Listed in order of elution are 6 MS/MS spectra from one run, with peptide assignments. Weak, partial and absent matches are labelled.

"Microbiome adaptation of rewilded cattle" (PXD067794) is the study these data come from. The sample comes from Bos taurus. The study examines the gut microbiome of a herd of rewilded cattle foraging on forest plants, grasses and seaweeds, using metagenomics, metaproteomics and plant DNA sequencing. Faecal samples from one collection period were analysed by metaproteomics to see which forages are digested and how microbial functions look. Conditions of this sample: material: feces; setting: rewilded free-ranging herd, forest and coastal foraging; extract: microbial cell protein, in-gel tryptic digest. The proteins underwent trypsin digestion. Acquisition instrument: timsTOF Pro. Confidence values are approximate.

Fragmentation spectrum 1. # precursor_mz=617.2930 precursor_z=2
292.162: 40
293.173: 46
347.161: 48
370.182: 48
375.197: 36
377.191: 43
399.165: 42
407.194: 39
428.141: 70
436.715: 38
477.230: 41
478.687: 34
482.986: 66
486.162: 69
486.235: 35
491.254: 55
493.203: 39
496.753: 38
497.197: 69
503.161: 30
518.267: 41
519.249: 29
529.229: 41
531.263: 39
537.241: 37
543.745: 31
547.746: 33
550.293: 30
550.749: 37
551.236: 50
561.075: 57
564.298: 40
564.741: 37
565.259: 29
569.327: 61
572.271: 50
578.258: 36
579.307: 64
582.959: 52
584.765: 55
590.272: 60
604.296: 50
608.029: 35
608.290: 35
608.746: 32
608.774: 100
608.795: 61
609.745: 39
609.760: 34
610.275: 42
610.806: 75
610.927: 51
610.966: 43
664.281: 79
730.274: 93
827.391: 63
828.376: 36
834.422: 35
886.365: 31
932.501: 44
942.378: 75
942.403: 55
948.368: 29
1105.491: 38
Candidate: KYDYDSSTVR [90%]
Marked peaks: 292.162 -> b2 | 407.194 -> b3 | 608.290 -> p-18(2+) | 608.774 -> p-17(2+) | 827.391 -> y7 | 942.378 -> b8-18 | 942.403 -> y8 | 1105.491 -> y9

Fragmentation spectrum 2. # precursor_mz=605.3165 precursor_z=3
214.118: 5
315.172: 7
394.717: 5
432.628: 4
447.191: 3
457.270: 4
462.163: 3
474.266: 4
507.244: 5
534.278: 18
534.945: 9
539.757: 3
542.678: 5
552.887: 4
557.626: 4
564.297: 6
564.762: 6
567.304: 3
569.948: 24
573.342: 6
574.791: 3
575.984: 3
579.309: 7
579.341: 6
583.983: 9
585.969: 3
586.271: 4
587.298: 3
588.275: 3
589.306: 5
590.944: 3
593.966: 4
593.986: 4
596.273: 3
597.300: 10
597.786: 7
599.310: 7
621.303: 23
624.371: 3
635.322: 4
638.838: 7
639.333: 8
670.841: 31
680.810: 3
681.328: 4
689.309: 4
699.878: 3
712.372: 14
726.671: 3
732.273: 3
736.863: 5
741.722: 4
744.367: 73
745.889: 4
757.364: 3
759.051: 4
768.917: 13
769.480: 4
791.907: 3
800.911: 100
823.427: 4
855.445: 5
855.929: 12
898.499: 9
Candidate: NVIFVIDKSGSM[Oxidation]M[Oxidation]GRK [90%]
Marked peaks: 214.118 -> b2 | 474.266 -> b4 | 507.244 -> y9(2+) | 534.278 -> y14(3+) | 564.762 -> y10(2+) | 573.342 -> b5 | 583.983 -> p-64(3+) | 589.306 -> y11-64(2+) | 599.310 -> p-18(3+) | 621.303 -> y11(2+) | 638.838 -> y12-64(2+) | 670.841 -> y12(2+) | 712.372 -> y13-64(2+) | 744.367 -> y13(2+) | 768.917 -> y14-64(2+) | 791.907 -> y14-18(2+) | 800.911 -> y14(2+)

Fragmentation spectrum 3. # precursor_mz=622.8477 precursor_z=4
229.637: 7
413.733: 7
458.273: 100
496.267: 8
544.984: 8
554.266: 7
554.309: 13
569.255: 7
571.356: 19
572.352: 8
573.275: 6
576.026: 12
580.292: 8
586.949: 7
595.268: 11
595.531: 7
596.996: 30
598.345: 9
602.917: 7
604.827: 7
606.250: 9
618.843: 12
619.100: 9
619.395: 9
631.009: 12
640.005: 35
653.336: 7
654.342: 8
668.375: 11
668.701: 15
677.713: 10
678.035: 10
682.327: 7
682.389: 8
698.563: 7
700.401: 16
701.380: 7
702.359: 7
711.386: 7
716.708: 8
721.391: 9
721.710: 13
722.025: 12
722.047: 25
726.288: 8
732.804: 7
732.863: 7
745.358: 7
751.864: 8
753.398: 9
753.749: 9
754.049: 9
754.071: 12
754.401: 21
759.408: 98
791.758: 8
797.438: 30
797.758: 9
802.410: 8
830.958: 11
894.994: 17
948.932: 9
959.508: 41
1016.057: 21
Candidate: VILGAHNEKVREQSVQEIPVSR [90%]
Marked peaks: 229.637 -> y4(2+) | 458.273 -> y4 | 554.309 -> b15(3+) | 571.356 -> y5 | 596.996 -> b16(3+) | 640.005 -> b17(3+) | 677.713 -> b18(3+) | 682.389 -> y6-18 | 700.401 -> y6 | 721.710 -> y19(3+) | 722.047 -> y19(3+) iso1 | 759.408 -> y20(3+) | 830.958 -> b15(2+) | 894.994 -> b16(2+) | 959.508 -> b17(2+) | 1016.057 -> b18(2+)

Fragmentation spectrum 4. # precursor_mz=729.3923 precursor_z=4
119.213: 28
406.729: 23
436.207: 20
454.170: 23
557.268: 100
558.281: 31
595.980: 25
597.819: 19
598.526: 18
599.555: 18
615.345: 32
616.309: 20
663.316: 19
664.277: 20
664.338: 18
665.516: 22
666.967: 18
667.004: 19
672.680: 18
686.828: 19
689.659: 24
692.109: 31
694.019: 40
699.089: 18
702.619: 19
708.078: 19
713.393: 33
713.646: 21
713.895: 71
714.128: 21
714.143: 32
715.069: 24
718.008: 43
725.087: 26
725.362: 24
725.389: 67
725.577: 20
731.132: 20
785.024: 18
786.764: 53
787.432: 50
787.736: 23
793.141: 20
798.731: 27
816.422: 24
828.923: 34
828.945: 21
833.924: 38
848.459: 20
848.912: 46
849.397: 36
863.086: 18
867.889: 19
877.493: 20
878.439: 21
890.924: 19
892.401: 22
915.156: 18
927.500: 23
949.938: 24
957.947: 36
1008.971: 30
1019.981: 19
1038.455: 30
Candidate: AVDRDVREGADLLM[Oxidation]VKPGTPYLDIVR [60%]
Marked peaks: 406.729 -> b7(2+) | 557.268 -> b5 | 713.393 -> p-64(4+) | 713.646 -> p-64(4+) iso1 | 786.764 -> y21(3+) | 828.923 -> b15(2+)

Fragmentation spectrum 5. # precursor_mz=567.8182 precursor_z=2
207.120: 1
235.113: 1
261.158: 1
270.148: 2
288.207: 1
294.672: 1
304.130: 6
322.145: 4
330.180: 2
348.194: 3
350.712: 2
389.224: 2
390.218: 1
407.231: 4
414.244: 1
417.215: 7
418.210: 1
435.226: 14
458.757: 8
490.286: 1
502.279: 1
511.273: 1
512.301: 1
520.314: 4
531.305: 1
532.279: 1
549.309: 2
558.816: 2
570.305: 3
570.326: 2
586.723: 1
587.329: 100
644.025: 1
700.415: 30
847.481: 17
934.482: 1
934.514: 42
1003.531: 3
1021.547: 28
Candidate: VTSFLRQQR [60%]
Marked peaks: 261.158 -> int FL | 350.712 -> y5(2+) | 458.757 -> y7-18(2+) | 558.816 -> p-18(2+) | 570.305 -> y4-17 | 587.329 -> y4 | 700.415 -> y5 | 847.481 -> y6 | 934.514 -> y7

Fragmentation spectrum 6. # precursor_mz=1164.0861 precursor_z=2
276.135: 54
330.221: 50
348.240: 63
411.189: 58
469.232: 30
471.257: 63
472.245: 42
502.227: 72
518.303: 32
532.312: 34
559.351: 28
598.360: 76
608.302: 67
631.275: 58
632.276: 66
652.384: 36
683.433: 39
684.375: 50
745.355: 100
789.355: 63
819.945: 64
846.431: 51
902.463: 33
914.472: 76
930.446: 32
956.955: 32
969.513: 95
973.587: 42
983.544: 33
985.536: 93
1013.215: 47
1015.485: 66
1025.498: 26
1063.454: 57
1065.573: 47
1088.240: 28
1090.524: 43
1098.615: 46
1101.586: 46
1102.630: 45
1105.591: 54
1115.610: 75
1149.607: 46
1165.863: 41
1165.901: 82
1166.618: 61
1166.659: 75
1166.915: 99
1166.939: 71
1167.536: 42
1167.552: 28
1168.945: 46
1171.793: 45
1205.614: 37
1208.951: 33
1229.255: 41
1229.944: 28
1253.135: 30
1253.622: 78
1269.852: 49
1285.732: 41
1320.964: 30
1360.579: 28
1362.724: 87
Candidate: [Gln->pyro-Glu]-QSFVGEIWDVSLWDHVVSLK [60%]
Marked peaks: 502.227 -> b5 | 631.275 -> b6 | 930.446 -> b8 | 983.544 -> y8 | 1025.498 -> b18-18(2+) | 1166.618 -> y10-17